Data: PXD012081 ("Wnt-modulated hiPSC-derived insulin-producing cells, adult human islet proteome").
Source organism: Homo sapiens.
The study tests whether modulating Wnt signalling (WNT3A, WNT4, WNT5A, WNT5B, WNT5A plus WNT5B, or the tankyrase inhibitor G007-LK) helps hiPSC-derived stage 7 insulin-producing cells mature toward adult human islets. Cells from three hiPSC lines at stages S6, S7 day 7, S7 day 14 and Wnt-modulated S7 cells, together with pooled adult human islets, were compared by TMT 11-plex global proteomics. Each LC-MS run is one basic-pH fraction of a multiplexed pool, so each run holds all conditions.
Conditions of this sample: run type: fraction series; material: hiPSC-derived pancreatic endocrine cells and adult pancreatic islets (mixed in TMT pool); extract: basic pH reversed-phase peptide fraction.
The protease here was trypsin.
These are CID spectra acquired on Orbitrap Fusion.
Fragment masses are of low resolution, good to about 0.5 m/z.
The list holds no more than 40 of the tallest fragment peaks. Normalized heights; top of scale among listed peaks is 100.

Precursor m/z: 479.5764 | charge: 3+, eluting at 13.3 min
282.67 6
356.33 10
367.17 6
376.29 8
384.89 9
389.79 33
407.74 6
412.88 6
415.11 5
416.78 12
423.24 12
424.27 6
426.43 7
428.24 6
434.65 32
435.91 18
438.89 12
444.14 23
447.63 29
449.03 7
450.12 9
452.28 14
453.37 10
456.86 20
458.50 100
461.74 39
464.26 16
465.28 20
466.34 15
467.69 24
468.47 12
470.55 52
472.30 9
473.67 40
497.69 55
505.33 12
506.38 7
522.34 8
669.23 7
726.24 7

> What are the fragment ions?
423.24,y3
522.34,y4
669.23,y5
726.24,y6
428.24,y7++
367.17,b1
356.33,b4++
384.89,b5++
458.50,b6++
505.33,y4-NH3
473.67,prec-H2O+++

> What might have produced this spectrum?
(tmt)-HSQEGM(ox)VFTR
Confidence: firm

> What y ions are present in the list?
y3, y4, y5, y6 and y7.

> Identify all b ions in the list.
b1, b4, b5 and b6.